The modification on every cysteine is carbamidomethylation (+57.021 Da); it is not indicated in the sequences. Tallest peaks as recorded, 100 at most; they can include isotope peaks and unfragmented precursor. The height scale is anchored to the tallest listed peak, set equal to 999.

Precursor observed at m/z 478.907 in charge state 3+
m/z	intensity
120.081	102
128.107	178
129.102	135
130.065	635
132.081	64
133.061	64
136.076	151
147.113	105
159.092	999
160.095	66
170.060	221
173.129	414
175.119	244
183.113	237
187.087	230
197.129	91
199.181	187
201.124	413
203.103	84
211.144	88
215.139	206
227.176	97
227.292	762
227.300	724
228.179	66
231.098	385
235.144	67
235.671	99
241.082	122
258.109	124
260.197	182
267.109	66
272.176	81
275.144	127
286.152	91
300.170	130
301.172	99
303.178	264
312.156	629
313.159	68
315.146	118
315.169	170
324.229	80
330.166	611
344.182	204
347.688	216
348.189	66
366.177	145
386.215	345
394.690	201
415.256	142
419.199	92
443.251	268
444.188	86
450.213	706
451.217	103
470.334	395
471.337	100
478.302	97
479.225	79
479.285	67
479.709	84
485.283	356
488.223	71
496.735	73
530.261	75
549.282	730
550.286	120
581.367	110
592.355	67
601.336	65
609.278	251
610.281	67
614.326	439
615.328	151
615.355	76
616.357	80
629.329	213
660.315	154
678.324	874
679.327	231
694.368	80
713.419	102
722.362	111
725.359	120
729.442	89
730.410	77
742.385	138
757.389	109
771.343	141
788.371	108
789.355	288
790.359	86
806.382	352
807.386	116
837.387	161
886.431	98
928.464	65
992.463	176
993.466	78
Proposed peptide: VTEIWQEVM(ox)QR (99%)
Theoretical neutral mass: 1433.6973 Da
Cleavages seen: 9 of 10
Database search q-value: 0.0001
Protein match: Extracellular superoxide dismutase [Cu-Zn] (SOD3, P08294)
Residues: 42-52
Observed mass: 1433.699 Da
Ions assigned: 159.092 immonium W, 678.324 y5, 549.282 y4, 450.213 y3, 312.156 b3-18, 330.166 b3, 614.326 y5-64, 173.129 a2, 201.124 b2, 231.098 internal-TE, 485.283 y4-64, 806.382 y6, 386.215 y3-64, 789.355 y6-17, 443.251 b4, 303.178 y2, 175.119 y1, 183.113 b2-18, 679.327 y5 M+1, 629.329 b5, 344.182 internal-TEI, 394.690 y6-18(2+), 992.463 y7, 660.315 y5-18, 615.328 y5-64 M+1, 415.256 a4, 742.385 y6-64, 300.170 internal-IW, 275.144 y4(2+), 258.109 internal-QE, 550.286 y4 M+1, 315.146 internal-WQ, 807.386 y6 M+1, 757.389 b6, 788.371 y6-18, 451.217 y3 M+1, 886.431 b7, 286.152 y2-17, 790.359 y6-17 M+1, 444.188 internal-WQE, 203.103 internal-TE-28, 272.176 internal-IW-28, 993.466 y7 M+1, 530.261 internal-TEIW, 496.735 y7(2+), 488.223 y7-17(2+), 313.159 b3-18 M+1, 160.095 immonium W M+1, 928.464 y7-64, 601.336 a5
Probably mixed in: VEHWGLDQPLLK/3 at m/z 478.93, with 147.113 y1, 260.197 y2, 366.177 b3, 470.334 y4, 609.278 b5, 713.419 y6, 722.362 b6, 837.387 b7

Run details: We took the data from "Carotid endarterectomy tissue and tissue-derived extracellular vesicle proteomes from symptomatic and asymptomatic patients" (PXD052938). The biological material was derived from Homo sapiens. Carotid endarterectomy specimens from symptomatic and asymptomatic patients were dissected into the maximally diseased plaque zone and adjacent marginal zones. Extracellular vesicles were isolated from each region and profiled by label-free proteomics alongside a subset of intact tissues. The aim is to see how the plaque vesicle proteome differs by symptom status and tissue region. The peptides result from digestion with trypsin. Run on Orbitrap Exploris 480, fragmented with HCD.